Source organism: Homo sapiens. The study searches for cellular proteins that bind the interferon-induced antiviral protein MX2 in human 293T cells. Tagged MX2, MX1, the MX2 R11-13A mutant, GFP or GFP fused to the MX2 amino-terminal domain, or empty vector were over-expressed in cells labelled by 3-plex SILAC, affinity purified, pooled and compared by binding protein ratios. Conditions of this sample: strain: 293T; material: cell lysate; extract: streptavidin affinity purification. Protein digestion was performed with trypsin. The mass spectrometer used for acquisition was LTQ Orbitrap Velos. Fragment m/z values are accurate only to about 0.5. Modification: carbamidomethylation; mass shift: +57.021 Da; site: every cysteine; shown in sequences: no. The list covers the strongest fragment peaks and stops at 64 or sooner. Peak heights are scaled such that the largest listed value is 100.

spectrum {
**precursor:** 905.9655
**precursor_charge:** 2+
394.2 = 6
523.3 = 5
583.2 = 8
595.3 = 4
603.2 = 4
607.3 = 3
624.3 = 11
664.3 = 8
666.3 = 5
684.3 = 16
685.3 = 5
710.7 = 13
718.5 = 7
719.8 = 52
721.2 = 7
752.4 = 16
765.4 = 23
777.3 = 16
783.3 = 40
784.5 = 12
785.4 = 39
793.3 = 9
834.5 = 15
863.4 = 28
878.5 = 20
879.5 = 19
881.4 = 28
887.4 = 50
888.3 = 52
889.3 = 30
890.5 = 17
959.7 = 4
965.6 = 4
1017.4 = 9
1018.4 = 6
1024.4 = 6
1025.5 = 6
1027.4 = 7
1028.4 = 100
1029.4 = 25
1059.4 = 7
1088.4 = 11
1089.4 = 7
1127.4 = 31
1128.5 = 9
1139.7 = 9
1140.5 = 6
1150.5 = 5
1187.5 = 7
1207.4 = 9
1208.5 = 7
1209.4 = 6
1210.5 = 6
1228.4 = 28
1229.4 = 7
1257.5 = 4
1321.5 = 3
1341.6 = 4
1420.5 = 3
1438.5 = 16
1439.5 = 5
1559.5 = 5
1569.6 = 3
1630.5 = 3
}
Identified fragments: y4+ at 394.2; y5+ +E at 523.3; y6+ +T at 624.3; y7+ +Q at 752.4; y8+ +E at 881.4; y9+ +F at 1028.4; y10+ +V at 1127.4; y11+ +T at 1228.4; y12+ +L at 1341.6; y13+ +P at 1438.5; y13++ at 719.8; y14++ +D at 777.3; b6+ at 583.2; b7+ +T at 684.3; b8+ +V at 783.3; b10+ +FE at 1059.4; b11+ +Q at 1187.5; b15+ at 1559.5; y6-NH3+ at 607.3; y8-H2O+ at 863.4; y11-H2O+ at 1210.5; b7-H2O+ at 666.3; b8-H2O+ at 765.4; b7+ 13C at 685.3; b8+ 13C at 784.5; y9+ 13C at 1029.4; y10+ 13C at 1128.5; y11+ 13C at 1229.4; y13+ 13C at 1439.5
Call: GISDPLTVFEQTEAAAR(+6)
ID confidence: almost certain, 99%
Runners-up: none found
Error: -2.2 ppm | Intensity explained: 56% | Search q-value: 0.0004 | Taxon: Homo sapiens | Observed mass: 1809.916 Da | Order not shown by the fragments: G1-S3, A16-R17